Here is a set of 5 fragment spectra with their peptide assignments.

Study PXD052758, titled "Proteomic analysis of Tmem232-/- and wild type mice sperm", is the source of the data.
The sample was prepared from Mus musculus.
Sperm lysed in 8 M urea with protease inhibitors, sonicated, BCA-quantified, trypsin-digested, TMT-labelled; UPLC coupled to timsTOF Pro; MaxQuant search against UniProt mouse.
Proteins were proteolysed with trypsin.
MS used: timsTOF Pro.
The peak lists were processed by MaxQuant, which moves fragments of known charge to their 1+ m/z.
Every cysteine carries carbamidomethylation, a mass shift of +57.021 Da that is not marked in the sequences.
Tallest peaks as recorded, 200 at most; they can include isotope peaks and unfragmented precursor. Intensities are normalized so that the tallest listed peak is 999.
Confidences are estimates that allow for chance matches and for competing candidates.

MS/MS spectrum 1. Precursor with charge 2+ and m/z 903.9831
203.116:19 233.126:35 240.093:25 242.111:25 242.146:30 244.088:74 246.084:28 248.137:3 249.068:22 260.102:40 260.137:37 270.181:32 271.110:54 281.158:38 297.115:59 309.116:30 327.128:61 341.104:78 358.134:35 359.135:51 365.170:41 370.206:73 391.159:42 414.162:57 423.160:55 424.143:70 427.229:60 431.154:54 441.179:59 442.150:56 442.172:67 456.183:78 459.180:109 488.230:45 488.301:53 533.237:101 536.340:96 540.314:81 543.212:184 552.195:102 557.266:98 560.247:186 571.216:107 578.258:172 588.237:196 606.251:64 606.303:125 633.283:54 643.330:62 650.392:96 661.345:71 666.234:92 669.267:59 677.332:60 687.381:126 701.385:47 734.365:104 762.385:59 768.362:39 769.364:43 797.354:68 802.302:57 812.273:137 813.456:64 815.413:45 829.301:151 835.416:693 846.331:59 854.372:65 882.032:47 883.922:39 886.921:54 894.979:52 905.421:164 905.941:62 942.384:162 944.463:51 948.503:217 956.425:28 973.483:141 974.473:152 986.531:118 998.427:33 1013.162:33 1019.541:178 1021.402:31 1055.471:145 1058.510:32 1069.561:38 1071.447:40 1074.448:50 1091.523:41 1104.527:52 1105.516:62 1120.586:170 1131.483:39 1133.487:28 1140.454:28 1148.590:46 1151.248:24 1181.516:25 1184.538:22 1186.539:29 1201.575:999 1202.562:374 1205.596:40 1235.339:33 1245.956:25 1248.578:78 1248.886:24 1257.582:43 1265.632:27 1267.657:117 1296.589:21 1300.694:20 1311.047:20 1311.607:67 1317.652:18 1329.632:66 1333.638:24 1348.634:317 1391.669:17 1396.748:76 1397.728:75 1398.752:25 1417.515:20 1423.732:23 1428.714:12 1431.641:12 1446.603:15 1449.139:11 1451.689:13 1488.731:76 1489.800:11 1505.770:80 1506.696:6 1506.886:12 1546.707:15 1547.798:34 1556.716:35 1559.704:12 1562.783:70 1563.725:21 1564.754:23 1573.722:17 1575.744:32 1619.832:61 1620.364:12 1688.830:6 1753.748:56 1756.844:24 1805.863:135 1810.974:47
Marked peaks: 606.30 is y6, 734.37 is y8 +GA, 835.42 is y9 +T, 948.50 is y10 +I, 1019.54 is y11 +A, 1120.59 is y12 +T, 1267.66 is y13 +F, 762.39 is y15 2+ +QQ, 540.31 is b5, 687.38 is b6 +F, 1505.77 is y15-H2O, 1619.83 is y16-NH3, 894.98 is precursor-H2O 2+, 370.21 is int(IQQ)
First choice: GLIQQFTAITGASESVGK
Reliability: 0.90
Elemental formula: C79H131N21O27
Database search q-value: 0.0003

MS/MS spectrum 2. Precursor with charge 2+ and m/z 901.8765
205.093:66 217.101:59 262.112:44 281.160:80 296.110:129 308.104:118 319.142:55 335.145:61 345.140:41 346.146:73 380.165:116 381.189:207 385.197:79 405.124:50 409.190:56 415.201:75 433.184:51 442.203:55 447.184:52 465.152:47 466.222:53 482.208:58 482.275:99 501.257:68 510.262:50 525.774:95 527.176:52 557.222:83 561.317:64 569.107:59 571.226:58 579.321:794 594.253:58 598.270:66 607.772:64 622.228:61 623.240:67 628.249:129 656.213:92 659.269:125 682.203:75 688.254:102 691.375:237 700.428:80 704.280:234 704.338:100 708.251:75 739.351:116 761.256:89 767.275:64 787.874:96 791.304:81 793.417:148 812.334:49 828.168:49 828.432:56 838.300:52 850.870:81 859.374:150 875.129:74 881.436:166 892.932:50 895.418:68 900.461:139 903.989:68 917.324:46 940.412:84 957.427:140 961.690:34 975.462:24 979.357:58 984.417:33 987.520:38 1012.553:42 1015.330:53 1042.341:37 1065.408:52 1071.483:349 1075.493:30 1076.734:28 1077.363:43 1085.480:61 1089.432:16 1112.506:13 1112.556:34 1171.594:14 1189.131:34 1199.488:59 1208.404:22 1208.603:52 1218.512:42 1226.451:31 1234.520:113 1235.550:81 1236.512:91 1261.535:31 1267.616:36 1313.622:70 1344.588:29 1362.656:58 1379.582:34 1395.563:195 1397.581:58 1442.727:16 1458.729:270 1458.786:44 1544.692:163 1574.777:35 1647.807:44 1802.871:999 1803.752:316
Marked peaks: 482.28 is y4, 579.32 is y5 +P, 739.35 is y6 +C, 957.43 is y8 +SM, 1071.48 is y9 +N, 1234.52 is y10 +Y, 409.19 is b4, 561.32 is y5-H2O, 940.41 is y8-NH3, 791.30 is y13-NH3 2+, 381.19 is a4
First choice: FGGFCYNSMCPPHTK
Reliability: 0.99
Elemental formula: C79H111N21O22S3
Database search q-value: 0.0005

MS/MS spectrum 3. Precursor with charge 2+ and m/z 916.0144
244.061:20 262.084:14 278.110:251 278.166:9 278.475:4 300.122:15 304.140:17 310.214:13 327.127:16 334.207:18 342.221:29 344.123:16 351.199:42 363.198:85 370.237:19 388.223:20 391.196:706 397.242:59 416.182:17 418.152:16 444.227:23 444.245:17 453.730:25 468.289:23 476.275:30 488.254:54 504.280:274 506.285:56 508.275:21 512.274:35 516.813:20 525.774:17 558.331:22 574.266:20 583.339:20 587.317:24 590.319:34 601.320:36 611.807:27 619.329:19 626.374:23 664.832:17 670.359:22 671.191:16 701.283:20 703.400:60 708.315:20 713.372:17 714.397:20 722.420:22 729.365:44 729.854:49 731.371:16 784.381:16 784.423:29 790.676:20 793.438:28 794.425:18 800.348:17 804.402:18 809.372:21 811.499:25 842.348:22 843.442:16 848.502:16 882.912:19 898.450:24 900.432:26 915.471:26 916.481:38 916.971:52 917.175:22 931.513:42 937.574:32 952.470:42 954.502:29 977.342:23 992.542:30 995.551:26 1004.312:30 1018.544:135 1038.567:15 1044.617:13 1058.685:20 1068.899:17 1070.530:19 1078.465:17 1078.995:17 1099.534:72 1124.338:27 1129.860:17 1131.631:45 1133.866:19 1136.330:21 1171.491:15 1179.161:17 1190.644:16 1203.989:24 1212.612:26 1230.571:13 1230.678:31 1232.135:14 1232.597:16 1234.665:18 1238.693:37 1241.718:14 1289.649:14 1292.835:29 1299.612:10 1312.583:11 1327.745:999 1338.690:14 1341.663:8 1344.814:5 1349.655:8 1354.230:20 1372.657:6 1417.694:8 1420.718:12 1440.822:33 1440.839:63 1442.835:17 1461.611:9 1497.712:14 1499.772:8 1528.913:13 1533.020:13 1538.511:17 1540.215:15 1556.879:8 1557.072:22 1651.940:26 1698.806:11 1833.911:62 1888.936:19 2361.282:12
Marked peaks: 590.32 is y5, 703.40 is y6 +L, 931.51 is y8 +DI, 1018.54 is y9 +S, 1131.63 is y10 +L, 1230.68 is y11 +V, 1327.75 is y12 +P, 1440.84 is y13 +I, 278.11 is b2 +YN, 391.20 is b3 +I, 504.28 is b4 +I, 1241.72 is b11, 444.25 is y4-H2O, 363.20 is a3, 310.21 is int(IPV), 512.27 is int(PVLSD)
First choice: YNIIPVLSDILQESVK
Reliability: 0.99
Elemental formula: C84H139N19O26
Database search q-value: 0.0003

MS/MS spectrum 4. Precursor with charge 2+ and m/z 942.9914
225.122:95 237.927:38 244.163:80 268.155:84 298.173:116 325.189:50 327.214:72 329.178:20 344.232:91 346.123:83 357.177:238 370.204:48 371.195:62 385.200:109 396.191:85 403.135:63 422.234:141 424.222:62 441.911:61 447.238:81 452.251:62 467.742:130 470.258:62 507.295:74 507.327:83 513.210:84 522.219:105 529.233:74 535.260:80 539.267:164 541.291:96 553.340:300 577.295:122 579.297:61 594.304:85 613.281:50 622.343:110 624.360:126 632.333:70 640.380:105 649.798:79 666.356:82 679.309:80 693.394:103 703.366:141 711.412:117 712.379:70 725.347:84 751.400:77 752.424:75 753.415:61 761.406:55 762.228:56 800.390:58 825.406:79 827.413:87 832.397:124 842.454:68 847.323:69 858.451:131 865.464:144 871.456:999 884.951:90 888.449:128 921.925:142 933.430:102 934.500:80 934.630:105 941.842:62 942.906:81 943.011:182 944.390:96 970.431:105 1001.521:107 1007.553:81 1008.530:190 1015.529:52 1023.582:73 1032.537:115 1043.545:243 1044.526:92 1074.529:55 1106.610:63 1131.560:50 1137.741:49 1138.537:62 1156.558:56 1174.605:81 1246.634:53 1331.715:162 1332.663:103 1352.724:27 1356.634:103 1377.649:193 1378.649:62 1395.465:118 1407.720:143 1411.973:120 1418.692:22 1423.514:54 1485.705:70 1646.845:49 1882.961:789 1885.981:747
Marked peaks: 703.37 is y7, 871.46 is y9 +PA, 1043.55 is y11 +TA, 1174.61 is y12 +M, 1332.66 is y14 +SA, 553.34 is b6, 640.38 is b7 +S, 711.41 is b8 +A, 842.45 is b9 +M, 884.95 is y19-NH3 2+, 693.39 is b8-H2O, 934.50 is precursor-NH3 2+
First choice: VGPLSVSAMTAPAPATEASK
Reliability: 0.90
Elemental formula: C81H137N21O28S
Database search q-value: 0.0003

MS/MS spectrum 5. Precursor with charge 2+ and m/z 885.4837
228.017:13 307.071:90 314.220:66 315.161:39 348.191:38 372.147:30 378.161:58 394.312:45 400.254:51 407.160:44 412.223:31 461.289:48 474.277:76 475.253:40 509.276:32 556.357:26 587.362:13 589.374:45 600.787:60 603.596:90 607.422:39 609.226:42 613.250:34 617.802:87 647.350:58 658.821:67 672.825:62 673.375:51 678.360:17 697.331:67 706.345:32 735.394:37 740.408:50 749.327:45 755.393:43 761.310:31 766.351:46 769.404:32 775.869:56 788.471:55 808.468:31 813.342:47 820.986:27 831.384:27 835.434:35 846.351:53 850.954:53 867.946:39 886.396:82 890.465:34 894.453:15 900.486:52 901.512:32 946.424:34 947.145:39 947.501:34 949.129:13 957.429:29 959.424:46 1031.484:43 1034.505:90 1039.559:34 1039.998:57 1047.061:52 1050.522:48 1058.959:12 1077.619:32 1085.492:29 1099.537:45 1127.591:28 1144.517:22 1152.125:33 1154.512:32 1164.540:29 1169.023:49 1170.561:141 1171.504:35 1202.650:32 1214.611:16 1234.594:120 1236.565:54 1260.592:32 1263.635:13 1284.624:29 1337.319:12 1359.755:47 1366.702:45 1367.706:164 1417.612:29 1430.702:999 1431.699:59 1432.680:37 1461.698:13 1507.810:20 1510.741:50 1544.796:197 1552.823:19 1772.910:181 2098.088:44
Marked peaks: 474.28 is y3 +WLR, 587.36 is y4 +I, 1034.51 is y8, 1234.59 is y10 +AE, 617.80 is y10 2+, 1430.70 is y12 +PV, 607.42 is b6, 658.82 is y11-NH3 2+, 1366.70 is y12-CH4SO, 1431.70 is y12 isotope
First choice: LLIPVAEGM(+15.99)NEIWLR
Reliability: 0.90
Elemental formula: C81H132N20O22S
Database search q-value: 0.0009